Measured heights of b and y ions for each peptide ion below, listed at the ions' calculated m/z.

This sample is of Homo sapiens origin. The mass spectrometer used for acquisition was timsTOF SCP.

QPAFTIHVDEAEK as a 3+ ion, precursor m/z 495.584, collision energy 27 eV
414.198	73	y7++
521.264	89	y9++
591.262	100	y5
594.798	51	y10++
630.317	93	y11++
658.356	81	b6
690.330	82	y6
827.389	47	y7

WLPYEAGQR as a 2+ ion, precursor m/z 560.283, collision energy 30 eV
300.171	38	b2
431.236	39	y4
560.279	100	y5
560.287	68	b4
723.342	62	y6
820.395	64	y7

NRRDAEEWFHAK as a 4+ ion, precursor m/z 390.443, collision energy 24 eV
271.643	66	b4++
307.162	40	b5++
355.209	55	y3
427.252	57	b3
436.204	100	b7++
473.725	28	y7++
502.277	31	y4
529.244	35	b8++
602.778	92	b9++
688.357	47	y5
742.359	18	b6

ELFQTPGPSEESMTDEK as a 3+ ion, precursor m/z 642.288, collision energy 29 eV
276.155	31	y2
390.202	23	b3
391.182	24	y3
484.698	66	y8++
492.230	49	y4
518.261	47	b4
576.740	59	y10++
605.251	86	y11++
619.309	84	b5
623.271	51	y5
653.777	100	y12++
704.301	35	y13++
710.303	41	y6
716.361	37	b6
773.383	38	b7
839.345	36	y7
968.388	48	y8
1055.420	34	y9
1086.510	19	b10
1152.473	44	y10
1209.494	13	y11

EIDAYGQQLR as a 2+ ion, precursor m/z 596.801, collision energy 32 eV
358.161	48	b3
416.262	31	y3
544.320	57	y4
601.342	100	y5
764.405	31	y6
835.442	37	y7
950.469	51	y8

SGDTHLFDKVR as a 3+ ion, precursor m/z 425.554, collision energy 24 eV
379.677	95	b7++
402.282	73	y3
498.194	100	b5
594.312	81	y10++
758.347	61	b7
873.374	54	b8

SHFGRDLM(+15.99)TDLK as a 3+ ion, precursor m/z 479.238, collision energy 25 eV
260.197	46	y2
350.662	84	b6++
372.167	60	b3
476.271	75	y4
532.774	100	y9++
588.759	68	b10++
606.308	60	y10++
674.838	53	y11++
813.400	48	b7
1348.668	6	y11

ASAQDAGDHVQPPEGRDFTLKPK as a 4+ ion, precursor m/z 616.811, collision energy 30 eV
485.345	32	y4
531.309	100	y9++
544.236	9	b6
692.883	98	y12++
733.461	76	y6
806.446	62	y14++
1054.032	72	y19++
1118.061	34	y20++